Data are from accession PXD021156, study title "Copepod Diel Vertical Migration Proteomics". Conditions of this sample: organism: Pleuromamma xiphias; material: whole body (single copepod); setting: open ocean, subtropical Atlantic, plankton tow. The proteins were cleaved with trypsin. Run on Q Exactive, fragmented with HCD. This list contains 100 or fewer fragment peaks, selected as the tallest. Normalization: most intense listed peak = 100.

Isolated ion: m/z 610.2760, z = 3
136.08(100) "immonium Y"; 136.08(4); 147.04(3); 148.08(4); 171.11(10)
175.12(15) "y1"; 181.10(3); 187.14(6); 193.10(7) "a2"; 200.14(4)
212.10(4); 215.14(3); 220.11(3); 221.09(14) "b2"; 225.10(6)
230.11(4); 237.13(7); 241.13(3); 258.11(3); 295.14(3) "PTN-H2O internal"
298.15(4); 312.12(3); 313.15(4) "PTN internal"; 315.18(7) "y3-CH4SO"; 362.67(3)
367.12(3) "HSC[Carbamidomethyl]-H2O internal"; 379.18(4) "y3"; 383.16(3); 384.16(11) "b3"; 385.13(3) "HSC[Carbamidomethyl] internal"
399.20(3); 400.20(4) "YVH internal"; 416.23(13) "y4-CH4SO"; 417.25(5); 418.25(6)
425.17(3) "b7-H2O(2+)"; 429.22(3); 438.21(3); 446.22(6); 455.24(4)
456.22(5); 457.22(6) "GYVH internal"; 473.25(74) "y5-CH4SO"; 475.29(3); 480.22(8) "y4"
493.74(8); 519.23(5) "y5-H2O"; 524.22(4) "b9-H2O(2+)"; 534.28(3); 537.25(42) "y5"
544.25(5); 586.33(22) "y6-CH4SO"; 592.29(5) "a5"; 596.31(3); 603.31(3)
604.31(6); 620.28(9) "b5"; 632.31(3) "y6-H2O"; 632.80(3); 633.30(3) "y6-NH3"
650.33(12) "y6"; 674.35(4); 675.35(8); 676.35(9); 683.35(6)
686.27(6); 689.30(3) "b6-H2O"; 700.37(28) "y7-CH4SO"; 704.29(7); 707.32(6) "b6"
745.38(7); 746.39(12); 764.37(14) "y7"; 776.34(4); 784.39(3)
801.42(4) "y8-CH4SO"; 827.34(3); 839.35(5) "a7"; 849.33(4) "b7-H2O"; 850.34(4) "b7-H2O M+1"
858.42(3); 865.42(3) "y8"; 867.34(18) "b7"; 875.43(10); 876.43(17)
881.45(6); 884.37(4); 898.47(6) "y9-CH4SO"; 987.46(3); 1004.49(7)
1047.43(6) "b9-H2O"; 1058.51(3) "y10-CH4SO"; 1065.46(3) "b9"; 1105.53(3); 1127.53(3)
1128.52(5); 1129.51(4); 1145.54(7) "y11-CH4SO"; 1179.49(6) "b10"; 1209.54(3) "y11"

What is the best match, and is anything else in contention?
  YGYVHSC[Carbamidomethyl]PTNLGTGM[Oxidation]R | 99%

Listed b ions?
b2, b3, b5, b6, b7, b9 and b10.

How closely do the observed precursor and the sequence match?
Theoretical m/z = 610.2750, thus error = +1.6 ppm.

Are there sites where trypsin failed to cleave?
Missed cleavages: none.